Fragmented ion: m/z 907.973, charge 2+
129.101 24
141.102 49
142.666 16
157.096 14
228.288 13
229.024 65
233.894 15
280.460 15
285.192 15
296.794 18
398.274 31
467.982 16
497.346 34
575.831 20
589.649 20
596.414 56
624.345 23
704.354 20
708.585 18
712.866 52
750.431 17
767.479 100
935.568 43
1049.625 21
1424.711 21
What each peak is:
285.19 b2 +[Carbamidomethyl]-KV
398.27 b3 +I
497.35 b4 +V
596.41 b5 +V
767.48 b7 +GN
935.57 b9 +PA
1049.63 b10 +N
575.83 b11^2+ +T
1424.71 b13 +NC[Carbamidomethyl]
712.87 b13^2+
624.35 b12-NH3^2+
704.35 b13-NH3^2+
129.10 VG-CO internal
157.10 VG internal
Proposed sequence: [Carbamidomethyl]-KVIVVGNPANTNC[Carbamidomethyl]LTAS
Match confidence: about even
Not ruled out: K[Carbamidomethyl]VIVVGNPANTNC[Carbamidomethyl]LTAS (less likely)
The peaks do not settle the modification site.
Neutral mass: 1813.931 Da

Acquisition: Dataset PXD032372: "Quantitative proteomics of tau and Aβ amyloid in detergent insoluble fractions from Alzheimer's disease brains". The sample originates from Homo sapiens. Sample details: material: frontal cortex; clinical group: Alzheimer's disease. Digest: Lys-N. Spectra were acquired by HCD fragmentation; the instrument was Orbitrap Eclipse.